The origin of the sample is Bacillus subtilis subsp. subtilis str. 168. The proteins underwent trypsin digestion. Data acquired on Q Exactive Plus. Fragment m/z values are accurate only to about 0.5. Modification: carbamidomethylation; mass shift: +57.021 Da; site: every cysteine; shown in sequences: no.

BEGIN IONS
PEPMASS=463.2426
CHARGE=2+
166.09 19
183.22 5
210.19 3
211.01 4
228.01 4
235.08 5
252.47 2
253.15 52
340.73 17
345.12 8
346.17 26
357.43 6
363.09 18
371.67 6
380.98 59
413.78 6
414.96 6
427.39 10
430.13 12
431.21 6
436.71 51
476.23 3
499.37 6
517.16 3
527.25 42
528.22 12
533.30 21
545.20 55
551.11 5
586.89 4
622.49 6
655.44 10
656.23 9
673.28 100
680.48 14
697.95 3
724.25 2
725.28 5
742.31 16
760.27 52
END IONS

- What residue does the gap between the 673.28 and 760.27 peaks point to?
  Peak-to-peak difference 86.99; matches serine (S), residue mass 87.03.

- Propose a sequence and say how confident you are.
  QVFGIQSF
Confidence: very strong, 99%

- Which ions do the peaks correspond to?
  166.09: y1, 210.19: b2-H2O, 211.01: b2-NH3, 228.01: b2, 235.08: y2-H2O, 253.15: y2, 363.09: y3-H2O, 380.98: y3, 476.23: y4-H2O, 527.25: b5-H2O, 533.30: y5-H2O, 545.20: b5, 551.11: y5, 655.44: b6-H2O, 673.28: b6, 742.31: b7-H2O, 760.27: b7

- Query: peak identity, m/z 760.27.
  It is b7 at m/z 760.27: the first 7 residues (QVFGIQS), charge 1+.

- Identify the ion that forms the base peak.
  m/z 673.28: b6, the first 6 residues (QVFGIQ), charge 1+.

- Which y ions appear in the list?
  y1, y2, y3 and y5.